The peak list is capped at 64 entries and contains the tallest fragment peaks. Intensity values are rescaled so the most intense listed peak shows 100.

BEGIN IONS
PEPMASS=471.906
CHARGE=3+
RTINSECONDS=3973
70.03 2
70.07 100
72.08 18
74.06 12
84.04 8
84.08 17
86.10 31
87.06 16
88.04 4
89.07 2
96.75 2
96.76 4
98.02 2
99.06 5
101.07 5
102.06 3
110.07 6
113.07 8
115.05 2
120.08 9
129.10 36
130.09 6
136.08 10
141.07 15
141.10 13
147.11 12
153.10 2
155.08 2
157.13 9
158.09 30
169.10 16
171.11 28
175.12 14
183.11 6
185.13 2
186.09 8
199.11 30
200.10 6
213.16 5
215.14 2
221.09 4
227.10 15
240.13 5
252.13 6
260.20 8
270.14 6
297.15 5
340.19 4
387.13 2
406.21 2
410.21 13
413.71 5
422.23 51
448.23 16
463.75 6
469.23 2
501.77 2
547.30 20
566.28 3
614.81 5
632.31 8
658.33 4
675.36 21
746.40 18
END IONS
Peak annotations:
m/z 147.11: y1
m/z 74.06: y1^2+
m/z 406.21: y3
m/z 632.31: y5
m/z 501.77: y8^2+
m/z 566.28: y9^2+
m/z 614.81: y10^2+
m/z 410.21: y10^3+
m/z 186.09: b2
m/z 129.10: y1-H2O
m/z 130.09: y1-NH3
m/z 87.06: a1
m/z 158.09: a2
m/z 340.19: internal-PEL
m/z 387.13: internal-PEC(+57.02)
m/z 70.07: P immonium
m/z 72.08: V immonium
m/z 84.04: E-H2O immonium
m/z 84.08: K-NH3 immonium
m/z 86.10: L/I immonium
m/z 102.06: E immonium
Call: NAPELEKPEC(+57.02)VK [almost certain]
Explained intensity: 46%
Backbone bonds with an ion: 6 of 11
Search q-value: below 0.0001
From protein: 40S ribosomal protein S15 (TRIADDRAFT_35692, B3RSP2)
Residues: 66-77
Observed mass: 1412.696 Da

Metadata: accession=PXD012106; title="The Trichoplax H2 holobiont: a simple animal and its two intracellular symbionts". The origin of the sample is Trichoplax sp. H2. Recorded for this sample: material: whole animals. Enzyme: trypsin. MS2 spectra: HCD, acquired on Q Exactive.